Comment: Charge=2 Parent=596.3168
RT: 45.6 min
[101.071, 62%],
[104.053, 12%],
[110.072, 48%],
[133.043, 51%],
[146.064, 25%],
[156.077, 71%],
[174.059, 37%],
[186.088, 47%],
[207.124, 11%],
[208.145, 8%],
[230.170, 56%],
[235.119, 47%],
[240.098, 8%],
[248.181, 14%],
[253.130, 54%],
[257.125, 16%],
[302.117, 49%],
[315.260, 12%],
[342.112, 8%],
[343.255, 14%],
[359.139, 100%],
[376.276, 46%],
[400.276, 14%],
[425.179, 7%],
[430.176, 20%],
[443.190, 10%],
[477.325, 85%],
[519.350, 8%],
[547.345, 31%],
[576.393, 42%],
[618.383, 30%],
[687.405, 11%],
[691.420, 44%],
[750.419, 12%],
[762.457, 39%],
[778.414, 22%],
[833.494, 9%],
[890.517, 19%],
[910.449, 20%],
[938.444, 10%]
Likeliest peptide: (+42.01)-MQGAADVTK(+229.16) (confidence 99%)
Modified residues: acetylation on the N-terminus and a TMT 6/10/11-plex tag on K9 | Formula: C47[13C]4H87N12[15N]O17S | Precursor mass error: +1.9 ppm | Intensity explained: 58% | Bond coverage: 8 of 8 | Source protein: Reticulon (RTN1, A0A669ECE7) | Residues: 1-9 | Taxon: Oreochromis niloticus | Residues whose order the peaks leave open: none
Marked peaks: 101.071 [Q immonium], 104.053 [M immonium], 146.064 [a1], 174.059 [b1], 186.088 [internal QG], 230.170 [intact tag], 257.125 [internal QGA], 302.117 [b2], 342.112 [b3-NH3], 359.139 [b3], 376.276 [y1], 430.176 [b4], 477.325 [y2], 576.393 [y3], 691.420 [y4], 762.457 [y5], 833.494 [y6], 890.517 [y7]

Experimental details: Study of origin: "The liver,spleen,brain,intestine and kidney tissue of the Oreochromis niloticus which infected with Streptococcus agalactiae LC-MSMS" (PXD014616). Source species: Oreochromis niloticus niloticus. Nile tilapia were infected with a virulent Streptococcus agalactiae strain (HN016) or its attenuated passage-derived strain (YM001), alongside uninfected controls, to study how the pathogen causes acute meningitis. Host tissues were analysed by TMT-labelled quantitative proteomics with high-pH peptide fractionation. Digested with trypsin. Fragment spectra were generated by HCD and measured on Q Exactive.